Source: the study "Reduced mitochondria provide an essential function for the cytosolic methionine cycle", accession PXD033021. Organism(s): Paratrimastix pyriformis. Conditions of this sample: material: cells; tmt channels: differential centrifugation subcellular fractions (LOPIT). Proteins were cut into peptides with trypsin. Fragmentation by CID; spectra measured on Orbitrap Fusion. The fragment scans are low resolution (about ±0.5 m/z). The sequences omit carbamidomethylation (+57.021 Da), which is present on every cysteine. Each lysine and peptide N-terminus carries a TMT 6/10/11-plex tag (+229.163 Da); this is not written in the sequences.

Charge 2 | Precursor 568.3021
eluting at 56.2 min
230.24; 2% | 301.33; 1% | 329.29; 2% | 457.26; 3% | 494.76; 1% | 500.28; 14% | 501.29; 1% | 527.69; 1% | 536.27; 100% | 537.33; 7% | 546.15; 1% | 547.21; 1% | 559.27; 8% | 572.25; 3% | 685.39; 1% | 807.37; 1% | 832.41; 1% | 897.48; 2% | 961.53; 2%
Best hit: VQDLM[+15.9949]ER
Confidence: 90%
Modified residues: oxidation on M5; Formula: C44[13C]4H83N12[15N]O16S; Intensity explained: 13%; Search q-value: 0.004; Source protein: 40S ribosomal protein S9-2 (PAPYR_5108, A0ABQ8UIJ8); Residues: 98-104; Protein's organism: Paratrimastix pyriformis
Ion assignments: {"329.29": "b1+", "457.26": "b2+", "559.27": "precursor-H2O++", "572.25": "b3+", "685.39": "b4+", "832.41": "b5+", "961.53": "b6+"}